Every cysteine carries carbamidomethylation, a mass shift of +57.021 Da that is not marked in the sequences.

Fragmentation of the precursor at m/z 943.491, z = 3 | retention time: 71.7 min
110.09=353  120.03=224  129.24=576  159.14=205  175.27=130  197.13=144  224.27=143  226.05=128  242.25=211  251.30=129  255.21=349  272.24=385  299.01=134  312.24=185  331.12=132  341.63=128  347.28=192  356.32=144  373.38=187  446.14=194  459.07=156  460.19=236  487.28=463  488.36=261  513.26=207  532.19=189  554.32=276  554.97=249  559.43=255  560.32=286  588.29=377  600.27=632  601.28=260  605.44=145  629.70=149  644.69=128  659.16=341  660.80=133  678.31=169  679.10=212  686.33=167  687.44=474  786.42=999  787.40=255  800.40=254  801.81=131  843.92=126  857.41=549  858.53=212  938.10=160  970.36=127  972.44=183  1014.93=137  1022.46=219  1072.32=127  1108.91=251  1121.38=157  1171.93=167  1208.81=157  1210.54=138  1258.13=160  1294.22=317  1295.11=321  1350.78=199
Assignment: KLGCEVLGVSVDSQ(deam)FTHLAWINTPR
ID confidence: 75%
Also possible: KLGCEVLGVSVDSQFTHLAWINTPR picked at isotope +1 10%
Precursor neutral mass: 2827.451 Da
What each peak is, assuming the first:
786.42 → y6
600.27 → y5
857.41 → b8 or y7
687.44 → b6
487.28 → y4
272.24 → y2
588.29 → b5
110.09 → Imm-H
1294.22 → y23++
560.32 → a5
554.32 → y9++
601.28 → y5 M+1
787.40 → y6 M+1
800.40 → b7
120.03 → Imm-F
1022.46 → b19++
242.25 → b2
159.14 → Imm-W
1350.78 → y24++
678.31 → y11++
1171.93 → b21++
1121.38 → y20++
629.70 → b12++
1014.93 → y18++
843.92 → y14++

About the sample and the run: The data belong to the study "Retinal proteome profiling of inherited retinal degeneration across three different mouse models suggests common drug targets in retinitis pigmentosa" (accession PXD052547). This one is from Mus musculus. Conditions of this sample: material: retina; genotype: RhoP23H/WT heterozygous; health: retinitis pigmentosa model (autosomal dominant). The protein sample was treated with trypsin for digestion. Instrument and fragmentation method: Orbitrap Fusion Lumos, HCD. Fragment masses are of low resolution, good to about 0.5 m/z.